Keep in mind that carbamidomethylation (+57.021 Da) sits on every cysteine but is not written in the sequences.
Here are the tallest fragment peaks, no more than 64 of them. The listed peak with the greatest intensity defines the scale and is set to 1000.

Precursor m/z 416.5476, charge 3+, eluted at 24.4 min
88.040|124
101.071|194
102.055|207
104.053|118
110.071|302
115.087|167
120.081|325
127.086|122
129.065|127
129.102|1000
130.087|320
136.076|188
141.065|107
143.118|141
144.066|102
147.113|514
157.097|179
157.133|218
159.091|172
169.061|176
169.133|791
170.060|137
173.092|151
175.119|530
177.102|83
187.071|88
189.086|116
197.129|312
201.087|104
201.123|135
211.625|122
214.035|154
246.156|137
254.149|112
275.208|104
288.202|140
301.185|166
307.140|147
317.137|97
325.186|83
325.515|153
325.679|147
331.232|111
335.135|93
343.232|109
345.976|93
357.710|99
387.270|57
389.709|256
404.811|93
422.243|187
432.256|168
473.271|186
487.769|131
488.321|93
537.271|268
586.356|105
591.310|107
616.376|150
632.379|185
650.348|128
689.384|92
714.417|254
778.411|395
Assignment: EGSPVGAIDM[+15.9949]KK, almost certain, 99%
Modified residues: oxidation on M10; Elemental formula: C52H90N14O19S; Theoretical neutral mass: 1246.6227 Da; Error: -1.4 ppm; Explained intensity: 43%; Order not fixed by the main ion series: E1-G2, P4-V5, G6-A7
Fragment assignments: Imm-D (88.040); a1 (102.055); Imm-M (104.053); y1-H2O (129.102); y1-NH3 (130.087); y1 (147.113); b2-H2O (169.061); b2 (187.071); y3²⁺ (211.625); internal PVG (254.149); y2 (275.208); internal PVGA (325.186); y9³⁺ (325.515); y5²⁺ (325.679); y7-CH4SO²⁺ (357.710); y7²⁺ (389.709); y3 (422.243); y4-CH4SO (473.271); y9²⁺ (487.769); y4 (537.271); y5-CH4SO (586.356); y5 (650.348); y7-CH4SO (714.417); y7 (778.411)

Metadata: Sampled organism(s): Dreissena polymorpha. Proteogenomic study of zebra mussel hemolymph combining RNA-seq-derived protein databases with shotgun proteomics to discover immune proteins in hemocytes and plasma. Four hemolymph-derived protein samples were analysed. Digest: trypsin. Which instrument? Q Exactive.